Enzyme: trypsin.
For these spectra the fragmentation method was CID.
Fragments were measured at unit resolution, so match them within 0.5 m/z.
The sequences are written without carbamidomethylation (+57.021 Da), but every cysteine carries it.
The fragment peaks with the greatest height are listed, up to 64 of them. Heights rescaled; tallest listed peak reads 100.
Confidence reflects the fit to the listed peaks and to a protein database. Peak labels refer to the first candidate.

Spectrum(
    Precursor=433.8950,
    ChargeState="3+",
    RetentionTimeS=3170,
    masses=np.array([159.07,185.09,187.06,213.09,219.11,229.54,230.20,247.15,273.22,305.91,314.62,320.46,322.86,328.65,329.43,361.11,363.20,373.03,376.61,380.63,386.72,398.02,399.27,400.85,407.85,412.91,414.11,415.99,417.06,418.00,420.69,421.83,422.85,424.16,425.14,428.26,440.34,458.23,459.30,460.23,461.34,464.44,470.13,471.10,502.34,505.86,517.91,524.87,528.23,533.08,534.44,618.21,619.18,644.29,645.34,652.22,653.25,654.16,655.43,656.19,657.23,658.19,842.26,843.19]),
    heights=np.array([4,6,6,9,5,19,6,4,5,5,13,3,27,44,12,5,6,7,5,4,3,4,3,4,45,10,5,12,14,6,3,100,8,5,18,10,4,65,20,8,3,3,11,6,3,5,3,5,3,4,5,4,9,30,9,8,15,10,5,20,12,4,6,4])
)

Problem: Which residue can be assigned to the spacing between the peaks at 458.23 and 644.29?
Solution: A difference of 186.06 is observed; it matches tryptophan (W), residue mass 186.08.

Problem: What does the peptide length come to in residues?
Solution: It has 10 residues.

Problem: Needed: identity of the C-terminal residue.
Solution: Lysine, written K.

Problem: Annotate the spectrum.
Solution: y3 +TLK at 361.11, y4 +P at 458.23, y4 2+ at 229.54, y5 +W at 644.29, y5 2+ at 322.86, y6 2+ +W at 415.99, b3 +KDE at 373.03, b5 +PW at 656.19, b5 2+ at 328.65, b6 +W at 842.26, b6 2+ at 421.83, b6-H2O 2+ at 412.91, b4 or b7 2+ at 470.13, imm W at 159.07, y4 iso1 at 459.30, y5 iso1 at 645.34, b6 iso1 at 843.19

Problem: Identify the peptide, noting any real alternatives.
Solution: KDEPWWPTLK
Probability correct: 98%

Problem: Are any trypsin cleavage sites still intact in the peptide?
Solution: No cut occurred after K1, so the count is 1.

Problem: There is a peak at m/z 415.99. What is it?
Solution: m/z 415.99 is due to y6 2+, that is, the last 6 residues (WWPTLK), charge 2+.